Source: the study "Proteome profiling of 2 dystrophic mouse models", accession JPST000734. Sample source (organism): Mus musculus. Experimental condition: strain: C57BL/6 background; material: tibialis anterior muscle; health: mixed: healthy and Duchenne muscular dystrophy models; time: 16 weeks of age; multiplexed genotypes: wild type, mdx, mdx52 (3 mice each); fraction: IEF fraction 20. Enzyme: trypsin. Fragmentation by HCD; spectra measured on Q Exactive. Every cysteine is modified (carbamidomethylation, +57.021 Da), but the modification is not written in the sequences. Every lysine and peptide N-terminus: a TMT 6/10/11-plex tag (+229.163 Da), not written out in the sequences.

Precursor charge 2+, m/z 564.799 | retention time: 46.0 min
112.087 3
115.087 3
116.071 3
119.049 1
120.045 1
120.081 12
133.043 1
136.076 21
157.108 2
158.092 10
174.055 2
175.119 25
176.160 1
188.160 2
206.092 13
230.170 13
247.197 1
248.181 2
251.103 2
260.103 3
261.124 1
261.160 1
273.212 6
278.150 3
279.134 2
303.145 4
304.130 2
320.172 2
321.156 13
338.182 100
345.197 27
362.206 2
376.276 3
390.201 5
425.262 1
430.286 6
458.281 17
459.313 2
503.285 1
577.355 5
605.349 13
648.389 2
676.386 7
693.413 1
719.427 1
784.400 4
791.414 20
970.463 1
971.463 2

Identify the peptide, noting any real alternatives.
  DLFADYR [very high, 98%]

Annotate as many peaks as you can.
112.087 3 Imm-R-NH3
115.087 3 unknown
116.071 3 unknown
119.049 1 unknown
120.045 1 unknown
120.081 12 Imm-F
133.043 1 unknown
136.076 21 Imm-Y
157.108 2 y1-H2O
158.092 10 y1-NH3
174.055 2 unknown
175.119 25 y1
176.160 1 unknown
188.160 2 unknown
206.092 13 unknown
230.170 13 tag ion
247.197 1 unknown
248.181 2 unknown
251.103 2 unknown
260.103 3 unknown
261.124 1 unknown
261.160 1 internal LF
273.212 6 unknown
278.150 3 unknown
279.134 2 unknown
303.145 4 unknown
304.130 2 unknown
320.172 2 y2-H2O
321.156 13 y2-NH3
338.182 100 y2
345.197 27 b1
362.206 2 unknown
376.276 3 unknown
390.201 5 unknown
425.262 1 unknown
430.286 6 a2
458.281 17 b2
459.313 2 unknown
503.285 1 unknown
577.355 5 a3
605.349 13 b3
648.389 2 a4
676.386 7 b4
693.413 1 unknown
719.427 1 unknown
784.400 4 y6
791.414 20 b5
970.463 1 unknown
971.463 2 unknown

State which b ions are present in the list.
b1, b2, b3, b4 and b5.

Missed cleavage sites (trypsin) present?
None were missed.

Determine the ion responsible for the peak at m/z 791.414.
m/z 791.414 corresponds to b5, i.e. the first 5 residues (DLFAD), charge 1+.

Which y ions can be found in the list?
y1, y2 and y6.